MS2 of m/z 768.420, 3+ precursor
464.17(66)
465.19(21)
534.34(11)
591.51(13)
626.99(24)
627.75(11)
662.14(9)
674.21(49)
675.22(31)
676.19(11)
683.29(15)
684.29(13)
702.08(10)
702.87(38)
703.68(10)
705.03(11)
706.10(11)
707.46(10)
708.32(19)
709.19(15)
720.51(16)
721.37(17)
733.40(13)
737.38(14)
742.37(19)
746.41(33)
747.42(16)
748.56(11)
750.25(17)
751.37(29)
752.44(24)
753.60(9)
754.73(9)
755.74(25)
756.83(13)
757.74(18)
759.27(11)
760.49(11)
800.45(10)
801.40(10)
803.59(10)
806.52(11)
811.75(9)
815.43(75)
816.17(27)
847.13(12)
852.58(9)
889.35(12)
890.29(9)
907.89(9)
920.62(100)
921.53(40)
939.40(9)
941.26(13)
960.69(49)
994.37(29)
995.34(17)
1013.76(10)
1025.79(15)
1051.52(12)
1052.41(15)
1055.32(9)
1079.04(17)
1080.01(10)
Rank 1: KWVGGEVIQALAYDVPIPGYK
Confidence: highly likely, 90%
PTMs: none
Order taken from the database: K1-L11, D14-V15, P16-I17, P18-K21
Labelled peaks:
464.17(66) (y4)
465.19(21) (y4 isotope)
534.34(11) (unknown)
591.51(13) (b11++)
626.99(24) (b12++)
627.75(11) (unknown)
662.14(9) (unknown)
674.21(49) (y6)
675.22(31) (unknown)
676.19(11) (unknown)
683.29(15) (unknown)
684.29(13) (unknown)
702.08(10) (unknown)
702.87(38) (unknown)
703.68(10) (unknown)
705.03(11) (unknown)
706.10(11) (unknown)
707.46(10) (unknown)
708.32(19) (b13++)
709.19(15) (unknown)
720.51(16) (unknown)
721.37(17) (unknown)
733.40(13) (unknown)
737.38(14) (unknown)
742.37(19) (unknown)
746.41(33) (unknown)
747.42(16) (unknown)
748.56(11) (unknown)
750.25(17) (unknown)
751.37(29) (unknown)
752.44(24) (unknown)
753.60(9) (unknown)
754.73(9) (unknown)
755.74(25) (unknown)
756.83(13) (unknown)
757.74(18) (unknown)
759.27(11) (unknown)
760.49(11) (unknown)
800.45(10) (unknown)
801.40(10) (unknown)
803.59(10) (unknown)
806.52(11) (unknown)
811.75(9) (unknown)
815.43(75) (b15++)
816.17(27) (unknown)
847.13(12) (unknown)
852.58(9) (unknown)
889.35(12) (unknown)
890.29(9) (unknown)
907.89(9) (unknown)
920.62(100) (b17++)
921.53(40) (unknown)
939.40(9) (unknown)
941.26(13) (unknown)
960.69(49) (unknown)
994.37(29) (unknown)
995.34(17) (unknown)
1013.76(10) (unknown)
1025.79(15) (unknown)
1051.52(12) (y9)
1052.41(15) (unknown)
1055.32(9) (unknown)
1079.04(17) (b20++ or y20-H2O++)
1080.01(10) (unknown)

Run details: Untargeted LC-MS runs of samples labelled Opuntia (prickly pear cactus), in two groups coded E and EndoR that were acquired on different occasions. The digest was prepared with trypsin. How were the ions fragmented? By CID. Fragment masses are of low resolution, good to about 0.5 m/z.